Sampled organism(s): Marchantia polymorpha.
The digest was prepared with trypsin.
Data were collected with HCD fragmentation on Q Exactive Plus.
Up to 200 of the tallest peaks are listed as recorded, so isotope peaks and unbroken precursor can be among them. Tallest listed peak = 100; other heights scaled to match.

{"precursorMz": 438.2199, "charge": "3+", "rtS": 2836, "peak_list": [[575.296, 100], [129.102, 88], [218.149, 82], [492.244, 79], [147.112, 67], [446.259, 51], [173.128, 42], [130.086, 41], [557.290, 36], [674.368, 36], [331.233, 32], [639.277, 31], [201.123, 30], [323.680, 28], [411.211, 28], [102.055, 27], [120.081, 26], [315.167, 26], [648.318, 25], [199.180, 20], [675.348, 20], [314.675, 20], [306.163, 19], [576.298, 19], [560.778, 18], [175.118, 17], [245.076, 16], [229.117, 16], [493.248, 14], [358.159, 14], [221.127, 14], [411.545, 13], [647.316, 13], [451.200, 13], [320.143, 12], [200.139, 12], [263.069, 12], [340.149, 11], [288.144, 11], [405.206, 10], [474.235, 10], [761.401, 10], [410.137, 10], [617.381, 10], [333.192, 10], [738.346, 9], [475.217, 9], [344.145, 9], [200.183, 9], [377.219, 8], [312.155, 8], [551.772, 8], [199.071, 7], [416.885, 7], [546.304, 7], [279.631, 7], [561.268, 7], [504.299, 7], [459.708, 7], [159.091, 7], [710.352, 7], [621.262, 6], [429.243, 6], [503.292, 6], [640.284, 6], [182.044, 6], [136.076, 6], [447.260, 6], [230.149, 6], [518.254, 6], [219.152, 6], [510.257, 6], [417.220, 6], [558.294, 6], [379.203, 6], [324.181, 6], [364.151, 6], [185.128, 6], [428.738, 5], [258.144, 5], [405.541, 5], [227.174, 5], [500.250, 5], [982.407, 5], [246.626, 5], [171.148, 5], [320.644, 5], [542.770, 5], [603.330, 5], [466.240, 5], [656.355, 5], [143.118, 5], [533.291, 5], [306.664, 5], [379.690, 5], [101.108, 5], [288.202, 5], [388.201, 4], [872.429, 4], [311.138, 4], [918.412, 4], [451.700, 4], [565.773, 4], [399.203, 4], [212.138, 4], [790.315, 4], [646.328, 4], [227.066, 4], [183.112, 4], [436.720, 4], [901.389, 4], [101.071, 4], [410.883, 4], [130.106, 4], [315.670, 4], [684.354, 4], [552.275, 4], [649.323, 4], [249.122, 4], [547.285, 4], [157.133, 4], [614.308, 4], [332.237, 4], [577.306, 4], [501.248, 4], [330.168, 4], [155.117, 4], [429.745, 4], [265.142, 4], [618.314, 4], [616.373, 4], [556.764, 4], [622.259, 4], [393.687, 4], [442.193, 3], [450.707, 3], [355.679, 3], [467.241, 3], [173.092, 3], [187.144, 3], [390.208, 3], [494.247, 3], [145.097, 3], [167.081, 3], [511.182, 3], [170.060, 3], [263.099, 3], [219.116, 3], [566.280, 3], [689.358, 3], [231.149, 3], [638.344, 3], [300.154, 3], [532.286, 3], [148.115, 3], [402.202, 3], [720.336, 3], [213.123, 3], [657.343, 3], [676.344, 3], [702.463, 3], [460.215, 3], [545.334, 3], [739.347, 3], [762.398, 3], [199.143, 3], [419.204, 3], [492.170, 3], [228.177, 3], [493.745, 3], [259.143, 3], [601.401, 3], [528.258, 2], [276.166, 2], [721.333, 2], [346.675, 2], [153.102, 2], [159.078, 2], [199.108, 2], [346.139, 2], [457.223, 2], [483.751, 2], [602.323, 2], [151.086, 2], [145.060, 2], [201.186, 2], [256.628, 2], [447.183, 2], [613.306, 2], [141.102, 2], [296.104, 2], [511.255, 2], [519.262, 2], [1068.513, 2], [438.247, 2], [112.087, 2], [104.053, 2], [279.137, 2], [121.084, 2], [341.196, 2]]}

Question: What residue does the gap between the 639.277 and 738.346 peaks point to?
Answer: Here the gap is 99.069, a match for valine (V) with its residue mass of 99.068.

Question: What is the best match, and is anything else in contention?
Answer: KTFDM[+15.9949]VEDIAK
Match probability: 0.99

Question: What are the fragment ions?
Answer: 101.11 = a1; 102.06 = E immonium; 104.05 = M immonium; 120.08 = F immonium; 121.08 = F immonium iso1; 129.10 = y1-H2O; 130.09 = y1-NH3; 130.11 = y1-H2O iso1; 147.11 = y1; 148.12 = y1 iso1; 157.13 = int IA-CO; 185.13 = int IA; 200.14 = y2-H2O; 201.12 = y2-NH3; 212.14 = b2-H2O; 213.12 = b2-NH3; 218.15 = y2; 219.15 = y2 iso1; 221.13 = int TF-CO; 227.07 = int ED-H2O; 229.12 = int VE; 230.15 = b2; 245.08 = int ED; 246.63 = b4++; 249.12 = int TF; 263.07 = int DM[+15.9949]; 300.15 = int DIA; 311.14 = b5-H2O++; 320.14 = b5++; 320.64 = b5++ iso1; 331.23 = y3; 332.24 = y3 iso1; 340.15 = int EDI-H2O; 344.15 = int VED; 346.14 = int TFD-H2O; 358.16 = int EDI; 364.15 = int TFD; 377.22 = b3; 402.20 = y7-H2O++; 410.14 = int FDM[+15.9949]; 416.89 = p-CH4SO+++; 417.22 = p-CH4SO+++ iso1; 446.26 = y4; 447.26 = y4 iso1; 474.24 = b4-H2O; 475.22 = b4-NH3; 492.24 = b4; 493.25 = b4 iso1; 494.25 = b4 iso2; 511.18 = int TFDM[+15.9949]; 557.29 = y5-H2O; 558.29 = y5-H2O iso1; 575.30 = y5; 576.30 = y5 iso1; 577.31 = y5 iso2; 621.26 = b5-H2O; 622.26 = b5-H2O iso1; 639.28 = b5; 640.28 = b5 iso1; 656.36 = y6-H2O; 657.34 = y6-NH3; 674.37 = y6; 710.35 = a6; 720.34 = b6-H2O; 738.35 = b6; 739.35 = b6 iso1; 872.43 = y8-CH4SO; 918.41 = y8-H2O; 982.41 = b8

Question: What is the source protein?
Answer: Histidine kinase/HSP90-like ATPase domain-containing protein (AXG93_1217s1120, A0A176VSW0), residues 514 to 524; it is shared, with other genes numbering 1.

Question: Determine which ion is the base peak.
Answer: Assignment for m/z 575.296: y5, i.e. the last 5 residues (EDIAK), charge 1+.